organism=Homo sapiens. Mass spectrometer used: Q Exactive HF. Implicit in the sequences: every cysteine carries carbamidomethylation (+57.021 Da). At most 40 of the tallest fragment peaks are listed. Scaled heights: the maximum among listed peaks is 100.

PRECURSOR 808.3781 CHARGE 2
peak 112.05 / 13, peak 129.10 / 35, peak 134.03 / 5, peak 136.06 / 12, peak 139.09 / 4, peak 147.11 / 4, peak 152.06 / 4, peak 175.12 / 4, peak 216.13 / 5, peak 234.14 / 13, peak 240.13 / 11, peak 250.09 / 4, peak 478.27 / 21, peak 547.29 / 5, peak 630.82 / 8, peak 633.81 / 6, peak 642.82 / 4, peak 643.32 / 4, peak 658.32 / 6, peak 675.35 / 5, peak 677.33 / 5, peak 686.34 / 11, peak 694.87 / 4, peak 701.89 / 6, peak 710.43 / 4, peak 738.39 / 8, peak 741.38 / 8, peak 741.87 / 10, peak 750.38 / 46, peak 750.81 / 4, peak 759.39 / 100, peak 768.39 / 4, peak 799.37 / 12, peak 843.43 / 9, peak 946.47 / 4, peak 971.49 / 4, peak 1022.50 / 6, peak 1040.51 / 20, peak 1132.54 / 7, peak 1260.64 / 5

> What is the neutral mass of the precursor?
In daltons, 1614.742, from (m/z − 1.00728) × 2.

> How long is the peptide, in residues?
Peptide length = 13 residues.

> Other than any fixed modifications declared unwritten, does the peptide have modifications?
Yes. To report: phosphorylation on S9.

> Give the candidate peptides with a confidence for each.
EKKADRDQS[Phospho]PFSK
Certainty: 99%

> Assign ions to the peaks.
  147.11 y(1)
  234.14 y(2)
  478.27 y(4)
  843.43 b(7)
  971.49 b(8)
  129.10 y(1)-H2O
  216.13 y(2)-H2O
  547.29 y(5)-H3PO4
  675.35 y(6)-H3PO4
  946.47 y(8)-H3PO4
  1132.54 y(10)-H3PO4
  1260.64 y(11)-H3PO4
  630.82 y(11)-H3PO4 2+
  694.87 y(12)-H3PO4 2+
  240.13 b(2)-H2O
  1040.51 b(9)-H3PO4
  642.82 b(11)-H3PO4 2+
  686.34 b(12)-H3PO4 2+
  759.39 precursor-H3PO4 2+
  799.37 precursor-H2O 2+
  643.32 b(11)-H3PO4 2+ 13C

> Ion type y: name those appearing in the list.
y1, y2 and y4.

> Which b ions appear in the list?
b7 and b8.

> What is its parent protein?
Peptidyl-prolyl cis-trans isomerase G (PPIG, Q13427), residues 679 to 691.

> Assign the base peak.
The signal at m/z 759.39 corresponds to precursor-H3PO4 2+, namely the whole peptide after loss of phosphoric acid.